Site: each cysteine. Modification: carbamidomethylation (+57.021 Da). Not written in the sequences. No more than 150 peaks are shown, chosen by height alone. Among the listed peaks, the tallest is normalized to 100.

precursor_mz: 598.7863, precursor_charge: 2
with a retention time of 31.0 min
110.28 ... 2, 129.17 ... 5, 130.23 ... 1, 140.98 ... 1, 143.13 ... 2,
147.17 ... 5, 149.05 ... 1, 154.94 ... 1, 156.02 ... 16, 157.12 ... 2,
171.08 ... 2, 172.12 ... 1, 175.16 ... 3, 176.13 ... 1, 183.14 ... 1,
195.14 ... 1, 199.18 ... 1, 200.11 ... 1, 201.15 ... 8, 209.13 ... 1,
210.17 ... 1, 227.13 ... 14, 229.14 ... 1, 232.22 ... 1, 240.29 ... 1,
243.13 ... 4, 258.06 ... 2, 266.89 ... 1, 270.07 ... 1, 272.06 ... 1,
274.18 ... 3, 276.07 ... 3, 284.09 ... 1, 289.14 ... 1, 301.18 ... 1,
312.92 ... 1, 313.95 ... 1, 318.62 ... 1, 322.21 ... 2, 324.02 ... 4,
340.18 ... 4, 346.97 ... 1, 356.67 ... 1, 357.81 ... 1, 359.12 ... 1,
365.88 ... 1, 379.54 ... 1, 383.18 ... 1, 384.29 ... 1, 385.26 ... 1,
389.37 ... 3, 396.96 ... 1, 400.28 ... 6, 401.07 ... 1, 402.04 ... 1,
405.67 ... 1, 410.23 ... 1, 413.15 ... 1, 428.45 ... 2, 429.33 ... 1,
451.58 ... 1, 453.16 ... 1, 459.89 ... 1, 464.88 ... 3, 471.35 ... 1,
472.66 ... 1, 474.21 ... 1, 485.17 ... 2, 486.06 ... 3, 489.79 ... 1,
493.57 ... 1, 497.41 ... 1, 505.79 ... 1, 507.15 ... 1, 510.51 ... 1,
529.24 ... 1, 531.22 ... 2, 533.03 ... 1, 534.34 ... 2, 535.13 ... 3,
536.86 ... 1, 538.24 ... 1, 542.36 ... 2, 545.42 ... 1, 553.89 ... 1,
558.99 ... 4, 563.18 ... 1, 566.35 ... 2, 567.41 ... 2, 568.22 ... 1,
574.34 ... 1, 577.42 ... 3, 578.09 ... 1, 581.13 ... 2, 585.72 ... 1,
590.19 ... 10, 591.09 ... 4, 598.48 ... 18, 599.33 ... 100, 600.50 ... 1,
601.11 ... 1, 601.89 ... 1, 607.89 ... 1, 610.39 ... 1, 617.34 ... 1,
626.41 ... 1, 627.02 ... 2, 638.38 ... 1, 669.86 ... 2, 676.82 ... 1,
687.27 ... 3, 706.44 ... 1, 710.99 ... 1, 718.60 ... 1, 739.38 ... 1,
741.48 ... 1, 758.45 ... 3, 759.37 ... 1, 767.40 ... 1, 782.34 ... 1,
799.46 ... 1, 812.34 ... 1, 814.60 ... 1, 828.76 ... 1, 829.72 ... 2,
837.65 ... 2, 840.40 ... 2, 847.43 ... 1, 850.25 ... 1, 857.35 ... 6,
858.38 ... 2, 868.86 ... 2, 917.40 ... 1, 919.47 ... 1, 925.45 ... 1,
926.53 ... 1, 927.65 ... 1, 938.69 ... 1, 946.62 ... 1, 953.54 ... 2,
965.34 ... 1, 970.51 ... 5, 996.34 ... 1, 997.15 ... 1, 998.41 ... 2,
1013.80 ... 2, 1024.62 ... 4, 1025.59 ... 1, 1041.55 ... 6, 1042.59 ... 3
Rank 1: no confident match
Neutral mass: 1195.558 Da

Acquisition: This sample is of Methylorubrum extorquens PA1 origin. Sample details: strain: PA1; material: bacterial cells. Digested with trypsin. These are HCD spectra acquired on Orbitrap Fusion. Fragments were measured at unit resolution, so match them within 0.5 m/z.